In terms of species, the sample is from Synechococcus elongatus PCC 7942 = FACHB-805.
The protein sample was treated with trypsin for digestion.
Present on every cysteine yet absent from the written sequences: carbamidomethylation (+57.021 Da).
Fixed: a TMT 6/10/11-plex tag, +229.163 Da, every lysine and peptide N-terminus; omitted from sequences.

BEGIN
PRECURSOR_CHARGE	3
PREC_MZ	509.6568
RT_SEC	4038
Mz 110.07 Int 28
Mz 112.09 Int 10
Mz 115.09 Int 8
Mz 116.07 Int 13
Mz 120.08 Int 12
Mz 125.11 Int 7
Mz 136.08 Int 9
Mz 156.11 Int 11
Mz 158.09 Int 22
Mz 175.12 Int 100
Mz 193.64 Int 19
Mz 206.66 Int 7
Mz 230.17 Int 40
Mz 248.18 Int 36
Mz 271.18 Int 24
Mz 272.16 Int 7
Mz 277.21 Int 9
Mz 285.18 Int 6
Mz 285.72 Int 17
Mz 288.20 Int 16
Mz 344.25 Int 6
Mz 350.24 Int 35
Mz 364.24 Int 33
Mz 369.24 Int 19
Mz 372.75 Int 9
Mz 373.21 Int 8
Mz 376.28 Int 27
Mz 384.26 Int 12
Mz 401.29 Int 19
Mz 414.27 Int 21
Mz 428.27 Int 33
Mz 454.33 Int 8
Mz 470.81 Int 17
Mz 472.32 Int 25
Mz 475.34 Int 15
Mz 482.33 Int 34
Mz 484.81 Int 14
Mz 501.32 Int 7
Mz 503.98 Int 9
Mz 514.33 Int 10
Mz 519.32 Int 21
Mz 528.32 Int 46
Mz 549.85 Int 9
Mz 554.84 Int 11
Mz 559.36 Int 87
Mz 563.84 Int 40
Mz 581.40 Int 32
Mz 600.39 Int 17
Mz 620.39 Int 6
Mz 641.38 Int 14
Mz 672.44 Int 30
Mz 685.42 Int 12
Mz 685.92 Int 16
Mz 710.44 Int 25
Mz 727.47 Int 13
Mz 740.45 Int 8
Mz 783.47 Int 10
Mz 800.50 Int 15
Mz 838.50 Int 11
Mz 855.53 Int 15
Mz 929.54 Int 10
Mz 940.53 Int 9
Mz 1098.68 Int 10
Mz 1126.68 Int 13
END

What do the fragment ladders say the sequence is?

The precursor m/z of 509.6568 at charge 3+ translates to a neutral mass of 1525.949 Da.

Here is the y series, read from the C-terminus and starting from water plus a proton (19.018):
y1 175.12: +156.10 = R
y2 288.20: +113.08 = L/I
y3 401.29: +113.09 = L/I
y4 472.32: +71.03 = A
y5 559.36: +87.04 = S
y6 672.44: +113.08 = L/I
y7 800.50: +128.06 = Q
y8 929.54: +129.04 = E
The last y ion falls 597.42 short of MH+, which corresponds to a gap of unknown composition

b ladder, read from the N-terminal end, beginning with a proton (1.007):
b? 727.47: +726.46 = a gap of unknown composition
b? 855.53: +128.06 = Q
b? 1126.68: +271.15 = a gap of unknown composition
Going from the last b ion to the whole peptide (MH+ minus water): 382.27 = a gap of unknown composition

So far the sequence reads [597.42 Da]EQLSALLR, with masses in place of the unread parts. Mass does not tell L from I, so L stands for either.

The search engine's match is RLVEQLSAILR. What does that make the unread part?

[TMT6plex]-RLV weighs 597.417, for the gap of 597.42.
The whole peptide comes to 1525.951 Da, against 1525.949 measured.

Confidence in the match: firm, 99%
Peak labels:
y1	175.12
y5	559.36
b7(2+)	528.32
b8(2+)	563.84
whole tag	230.17
b2-NH3	482.33
b5(2+)	428.27
b4(2+)	364.24
b3-NH3	581.40
y6	672.44
b4-NH3	710.44
y4	472.32
y2-NH3	271.18
y1-NH3	158.09
b7-H2O(2+)	519.32
y3	401.29
b1(2+)	193.64
y2	288.20
b5	855.53
y7	800.50
b6(2+)	484.81
b8	1126.68
b4	727.47
y3-NH3	384.26
b8-H2O(2+)	554.84
b5-NH3	838.50
a8	1098.68
R-NH3 immonium	112.09
y8	929.54
y7-NH3	783.47
p-NH3(3+)	503.98
internal-LSA	272.16
b9(2+)	620.39